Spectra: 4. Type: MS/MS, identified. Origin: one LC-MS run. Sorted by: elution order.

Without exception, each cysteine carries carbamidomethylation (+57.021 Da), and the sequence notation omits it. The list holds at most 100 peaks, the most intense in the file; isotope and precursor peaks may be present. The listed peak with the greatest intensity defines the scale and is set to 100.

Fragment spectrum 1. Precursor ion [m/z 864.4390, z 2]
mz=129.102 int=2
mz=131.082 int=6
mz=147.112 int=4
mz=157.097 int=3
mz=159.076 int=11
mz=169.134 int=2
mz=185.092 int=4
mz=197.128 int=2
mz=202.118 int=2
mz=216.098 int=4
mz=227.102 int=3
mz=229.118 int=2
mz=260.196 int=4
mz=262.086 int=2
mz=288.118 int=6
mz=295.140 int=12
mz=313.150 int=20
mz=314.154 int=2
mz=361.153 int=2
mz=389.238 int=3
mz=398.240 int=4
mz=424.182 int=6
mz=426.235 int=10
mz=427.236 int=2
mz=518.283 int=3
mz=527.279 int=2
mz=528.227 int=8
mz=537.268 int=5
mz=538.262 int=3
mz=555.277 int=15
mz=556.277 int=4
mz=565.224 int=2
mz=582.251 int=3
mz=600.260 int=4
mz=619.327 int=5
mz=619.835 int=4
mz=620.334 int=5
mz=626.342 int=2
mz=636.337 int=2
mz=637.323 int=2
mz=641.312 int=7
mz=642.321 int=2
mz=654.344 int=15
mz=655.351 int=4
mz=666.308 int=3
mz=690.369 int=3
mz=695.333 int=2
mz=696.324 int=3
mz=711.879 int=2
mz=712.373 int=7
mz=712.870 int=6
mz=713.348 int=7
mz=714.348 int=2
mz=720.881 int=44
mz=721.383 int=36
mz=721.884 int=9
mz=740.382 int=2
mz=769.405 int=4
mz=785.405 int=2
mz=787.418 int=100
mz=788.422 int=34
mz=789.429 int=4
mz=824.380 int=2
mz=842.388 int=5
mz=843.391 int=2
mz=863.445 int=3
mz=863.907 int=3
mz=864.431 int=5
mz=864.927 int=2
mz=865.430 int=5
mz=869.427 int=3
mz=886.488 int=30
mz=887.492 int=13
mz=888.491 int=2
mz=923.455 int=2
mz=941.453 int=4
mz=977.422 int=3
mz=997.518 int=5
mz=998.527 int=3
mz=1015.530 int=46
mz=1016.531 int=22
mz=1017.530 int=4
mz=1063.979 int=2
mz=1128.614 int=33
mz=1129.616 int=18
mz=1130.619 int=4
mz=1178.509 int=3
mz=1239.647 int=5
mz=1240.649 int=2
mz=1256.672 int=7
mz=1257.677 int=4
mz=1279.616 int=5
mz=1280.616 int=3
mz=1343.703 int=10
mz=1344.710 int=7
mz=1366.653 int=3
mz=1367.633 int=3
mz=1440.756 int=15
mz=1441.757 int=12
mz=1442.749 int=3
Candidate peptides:
1. SAEPSQLEVPATEEIK, firm
Precursor mass error: +0.5 ppm
Intensity explained: 88%
Species: Homo sapiens
Order not fixed by the main ion series: S1-A2
Annotation: 129.102 y1-H2O+, 131.082 a2+, 147.112 y1+, 157.097 internal-PS-CO, 159.076 b2+, 169.134 internal-VP-CO, 185.092 internal-PS, 197.128 internal-VP, 216.098 internal-SQ, 227.102 internal-EP, 229.118 internal-EV, 260.196 y2+, 288.118 b3+, 295.140 internal-PSQ-H2O, 313.150 internal-PSQ, 314.154 internal-PSQ iso1, 389.238 y3+, 426.235 internal-PSQL, 427.236 internal-PSQL iso1, 518.283 y4+, 528.227 internal-PATEE, 555.277 internal-PSQLE, 556.277 internal-PSQLE iso1, 582.251 b6-H2O+, 600.260 b6+, 619.327 y5+, 641.312 internal-PATEEI, 642.321 internal-PATEEI iso1, 654.344 internal-PSQLEV, 655.351 internal-PSQLEV iso1, 690.369 y6+, 695.333 b7-H2O+, 696.324 b7-NH3+, 711.879 y13-H2O++, 712.373 y13-NH3++, 712.870 y13-NH3++ iso1, 713.348 b7+, 714.348 b7+ iso1, 720.881 y13++, 721.383 y13++ iso1, 721.884 y13++ iso2, 769.405 y7-H2O+, 785.405 y14++, 787.418 y7+, 788.422 y7+ iso1, 789.429 y7+ iso2, 824.380 b8-H2O+, 842.388 b8+, 843.391 b8+ iso1, 886.488 y8+, 887.492 y8+ iso1, 888.491 y8+ iso2, 941.453 b9+, 997.518 y9-H2O+, 998.527 y9-H2O+ iso1, 1015.530 y9+, 1016.531 y9+ iso1, 1017.530 y9+ iso2, 1128.614 y10+, 1129.616 y10+ iso1, 1130.619 y10+ iso2, 1239.647 y11-NH3+, 1240.649 y11-NH3+ iso1, 1256.672 y11+, 1257.677 y11+ iso1, 1343.703 y12+, 1344.710 y12+ iso1, 1440.756 y13+, 1441.757 y13+ iso1, 1442.749 y13+ iso2

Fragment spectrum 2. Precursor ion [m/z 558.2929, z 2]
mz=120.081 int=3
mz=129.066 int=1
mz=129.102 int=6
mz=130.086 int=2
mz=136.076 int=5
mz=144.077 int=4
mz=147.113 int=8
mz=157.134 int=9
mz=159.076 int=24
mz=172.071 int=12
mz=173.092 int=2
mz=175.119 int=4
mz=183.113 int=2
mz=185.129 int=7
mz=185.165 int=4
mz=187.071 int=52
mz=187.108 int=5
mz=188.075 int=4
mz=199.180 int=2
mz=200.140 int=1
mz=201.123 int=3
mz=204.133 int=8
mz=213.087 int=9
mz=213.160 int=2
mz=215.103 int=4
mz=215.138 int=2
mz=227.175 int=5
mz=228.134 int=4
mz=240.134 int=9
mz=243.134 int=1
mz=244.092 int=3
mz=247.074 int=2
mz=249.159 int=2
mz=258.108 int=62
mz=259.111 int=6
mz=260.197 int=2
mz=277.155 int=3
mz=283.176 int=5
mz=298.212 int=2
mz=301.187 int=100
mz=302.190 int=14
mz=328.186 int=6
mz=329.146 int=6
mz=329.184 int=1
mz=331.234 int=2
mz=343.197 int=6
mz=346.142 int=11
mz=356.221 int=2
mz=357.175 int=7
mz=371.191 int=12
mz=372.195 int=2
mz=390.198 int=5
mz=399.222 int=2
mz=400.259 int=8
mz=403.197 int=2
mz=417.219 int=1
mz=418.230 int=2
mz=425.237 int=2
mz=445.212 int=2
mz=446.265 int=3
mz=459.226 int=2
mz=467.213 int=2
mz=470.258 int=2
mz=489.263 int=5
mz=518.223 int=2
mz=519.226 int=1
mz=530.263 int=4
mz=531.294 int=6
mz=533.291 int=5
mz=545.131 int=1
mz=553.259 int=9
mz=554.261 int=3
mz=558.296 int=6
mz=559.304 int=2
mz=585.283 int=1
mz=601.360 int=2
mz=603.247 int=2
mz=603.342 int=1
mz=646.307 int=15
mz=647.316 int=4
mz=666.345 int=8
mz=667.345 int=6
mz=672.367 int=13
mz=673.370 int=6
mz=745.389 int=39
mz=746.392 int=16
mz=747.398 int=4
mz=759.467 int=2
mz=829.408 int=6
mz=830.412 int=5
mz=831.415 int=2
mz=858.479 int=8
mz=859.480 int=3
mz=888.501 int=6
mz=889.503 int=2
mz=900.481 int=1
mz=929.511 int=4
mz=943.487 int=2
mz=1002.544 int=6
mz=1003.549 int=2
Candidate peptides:
1. DAAIVDMVPGK, firm
Precursor mass error: +1.8 ppm
Intensity explained: 65%
Order not fixed by the main ion series: D1-A2
Annotation: 129.102 y1-H2O+, 130.086 y1-NH3+, 147.113 y1+, 157.134 internal-AI-CO, 159.076 a2+, 185.129 internal-AI, 185.165 internal-IV-CO, 187.071 b2+, 187.108 y2-NH3+, 188.075 b2+ iso1, 204.133 y2+, 213.160 internal-IV, 215.103 internal-VD, 247.074 internal-DM, 258.108 b3+, 259.111 b3+ iso1, 283.176 y3-H2O+, 301.187 y3+, 302.190 y3+ iso1, 328.186 internal-IVD, 343.197 a4+, 346.142 internal-VDM, 371.191 b4+, 372.195 b4+ iso1, 399.222 internal-AIVD, 400.259 y4+, 445.212 internal-VDMV, 459.226 internal-IVDM, 470.258 b5+, 531.294 y5+, 585.283 b6+, 745.389 y7+, 746.392 y7+ iso1, 747.398 y7+ iso2, 858.479 y8+, 859.480 y8+ iso1, 929.511 y9+

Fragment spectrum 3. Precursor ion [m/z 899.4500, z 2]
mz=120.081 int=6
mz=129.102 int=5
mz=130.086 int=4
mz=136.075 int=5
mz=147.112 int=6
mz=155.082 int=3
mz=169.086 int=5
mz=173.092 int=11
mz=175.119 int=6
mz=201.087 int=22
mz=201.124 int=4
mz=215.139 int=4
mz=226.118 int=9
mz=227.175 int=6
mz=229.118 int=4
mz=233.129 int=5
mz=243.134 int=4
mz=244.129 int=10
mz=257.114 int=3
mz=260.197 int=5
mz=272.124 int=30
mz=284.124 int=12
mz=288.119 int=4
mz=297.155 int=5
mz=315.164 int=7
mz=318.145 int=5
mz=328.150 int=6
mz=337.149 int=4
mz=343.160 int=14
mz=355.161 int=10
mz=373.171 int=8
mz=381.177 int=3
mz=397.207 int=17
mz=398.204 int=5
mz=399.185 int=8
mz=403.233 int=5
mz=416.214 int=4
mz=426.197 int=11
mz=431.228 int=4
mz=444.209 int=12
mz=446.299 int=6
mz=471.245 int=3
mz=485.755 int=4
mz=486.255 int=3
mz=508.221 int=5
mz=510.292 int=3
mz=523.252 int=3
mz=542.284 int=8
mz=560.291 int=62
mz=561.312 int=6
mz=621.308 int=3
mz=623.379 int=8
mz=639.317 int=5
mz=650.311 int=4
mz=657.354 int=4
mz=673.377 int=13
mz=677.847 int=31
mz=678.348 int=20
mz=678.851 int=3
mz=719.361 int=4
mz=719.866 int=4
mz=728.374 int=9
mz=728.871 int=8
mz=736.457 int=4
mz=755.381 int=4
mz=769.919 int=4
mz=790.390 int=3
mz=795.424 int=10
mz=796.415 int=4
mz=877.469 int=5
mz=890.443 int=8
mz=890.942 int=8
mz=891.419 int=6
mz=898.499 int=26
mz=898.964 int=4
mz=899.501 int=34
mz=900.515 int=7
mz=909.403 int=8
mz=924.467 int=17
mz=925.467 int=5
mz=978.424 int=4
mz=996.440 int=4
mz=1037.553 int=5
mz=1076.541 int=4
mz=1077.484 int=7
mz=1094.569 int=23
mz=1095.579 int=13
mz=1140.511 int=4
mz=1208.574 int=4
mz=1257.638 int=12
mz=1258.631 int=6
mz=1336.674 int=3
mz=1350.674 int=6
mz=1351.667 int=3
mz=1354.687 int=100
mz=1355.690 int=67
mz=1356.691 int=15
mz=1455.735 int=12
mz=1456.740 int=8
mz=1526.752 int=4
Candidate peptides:
1. AEAATPYGIESFDSVLK, firm
Precursor mass error: +1.2 ppm
Intensity explained: 59%
Species: Homo sapiens
Order not fixed by the main ion series: A1-E2, S11-D13, S14-V15
Annotation: 120.081 imm(F), 129.102 y1-H2O+, 130.086 y1-NH3+, 136.075 imm(Y), 147.112 y1+, 173.092 a2+, 201.087 b2+, 215.139 internal-IE-CO, 243.134 internal-IE, 244.129 a3+, 260.197 y2+, 272.124 b3+, 315.164 a4+, 318.145 internal-PYG, 343.160 b4+, 373.171 internal-EAAT, 416.214 a5+, 426.197 b5-H2O+, 431.228 internal-PYGI, 444.209 b5+, 446.299 y4+, 523.252 b6-H2O+, 677.847 y12++, 678.348 y12++ iso1, 678.851 y12++ iso2, 719.361 y13-H2O++, 719.866 y13-H2O++ iso1, 728.374 y13++, 728.871 y13++ iso1, 755.381 y14-NH3++, 795.424 y7+, 890.443 parent-H2O++, 890.942 parent-H2O++ iso1, 924.467 y8+, 925.467 y8+ iso1, 1037.553 y9+, 1094.569 y10+, 1095.579 y10+ iso1, 1257.638 y11+, 1258.631 y11+ iso1, 1336.674 y12-H2O+, 1354.687 y12+, 1355.690 y12+ iso1, 1356.691 y12+ iso2, 1455.735 y13+, 1456.740 y13+ iso1

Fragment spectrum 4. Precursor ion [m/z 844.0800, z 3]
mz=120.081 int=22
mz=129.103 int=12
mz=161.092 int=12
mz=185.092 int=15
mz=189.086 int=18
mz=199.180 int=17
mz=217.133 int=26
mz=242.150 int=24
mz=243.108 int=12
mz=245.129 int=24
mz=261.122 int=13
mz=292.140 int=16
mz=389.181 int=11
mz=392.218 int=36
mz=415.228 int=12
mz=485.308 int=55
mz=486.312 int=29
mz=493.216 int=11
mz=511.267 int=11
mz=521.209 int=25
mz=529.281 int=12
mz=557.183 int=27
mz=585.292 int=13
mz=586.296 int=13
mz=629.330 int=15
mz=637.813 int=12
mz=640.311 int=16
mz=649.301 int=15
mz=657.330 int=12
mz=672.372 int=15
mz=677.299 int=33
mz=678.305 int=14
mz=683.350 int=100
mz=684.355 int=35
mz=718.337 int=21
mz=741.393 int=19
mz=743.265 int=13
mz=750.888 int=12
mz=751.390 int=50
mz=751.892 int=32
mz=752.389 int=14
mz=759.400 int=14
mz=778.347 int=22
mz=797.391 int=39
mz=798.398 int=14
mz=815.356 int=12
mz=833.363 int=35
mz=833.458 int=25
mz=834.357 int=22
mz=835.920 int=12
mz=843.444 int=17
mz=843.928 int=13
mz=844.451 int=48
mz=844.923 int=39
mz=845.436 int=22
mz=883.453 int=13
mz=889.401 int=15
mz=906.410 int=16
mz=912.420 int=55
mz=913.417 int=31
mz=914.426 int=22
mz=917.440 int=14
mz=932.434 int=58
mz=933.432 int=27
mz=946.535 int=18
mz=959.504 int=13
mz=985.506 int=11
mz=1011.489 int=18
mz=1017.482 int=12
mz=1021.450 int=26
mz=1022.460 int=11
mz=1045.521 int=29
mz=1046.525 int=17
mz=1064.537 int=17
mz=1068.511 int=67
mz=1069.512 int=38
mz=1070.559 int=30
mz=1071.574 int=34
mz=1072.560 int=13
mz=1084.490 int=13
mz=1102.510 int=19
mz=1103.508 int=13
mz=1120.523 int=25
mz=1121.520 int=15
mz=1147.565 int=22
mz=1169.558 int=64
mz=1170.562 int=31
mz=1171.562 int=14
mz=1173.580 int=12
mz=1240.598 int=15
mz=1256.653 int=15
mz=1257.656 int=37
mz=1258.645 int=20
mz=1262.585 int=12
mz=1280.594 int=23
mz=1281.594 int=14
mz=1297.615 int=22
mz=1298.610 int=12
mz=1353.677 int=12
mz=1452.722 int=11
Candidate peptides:
1. STPSGFTLDDVIQTGVDNPGHPYI, firm
Precursor mass error: +6.2 ppm
Intensity explained: 40%
Species: Homo sapiens
Order not fixed by the main ion series: S1-T2, P3-D9, P19-G20, P22-I24
Annotation: 120.081 imm(F), 161.092 a2+, 189.086 b2+, 292.140 internal-PGH, 389.181 internal-PSGF, 392.218 y3+, 511.267 y4-H2O+, 529.281 y4+, 585.292 y11++, 640.311 y12-H2O++, 649.301 y12++, 683.350 y6+, 684.355 y6+ iso1, 797.391 y7+, 798.398 y7+ iso1, 906.410 b9+, 912.420 y8+, 913.417 y8+ iso1, 914.426 y8+ iso2, 1011.489 y9+, 1021.450 b10+, 1022.460 b10+ iso1, 1068.511 y10+, 1069.512 y10+ iso1, 1102.510 b11-H2O+, 1103.508 b11-H2O+ iso1, 1120.523 b11+, 1121.520 b11+ iso1, 1169.558 y11+, 1170.562 y11+ iso1, 1171.562 y11+ iso2, 1280.594 y12-NH3+, 1281.594 y12-NH3+ iso1, 1297.615 y12+, 1298.610 y12+ iso1

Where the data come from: The sample is from Homo sapiens. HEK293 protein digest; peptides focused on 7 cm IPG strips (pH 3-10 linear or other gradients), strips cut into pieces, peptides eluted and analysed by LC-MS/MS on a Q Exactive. Experimental condition: run type: fraction series; strain: HEK293; material: cells; fraction: 05. MS2 fragmentation method: HCD.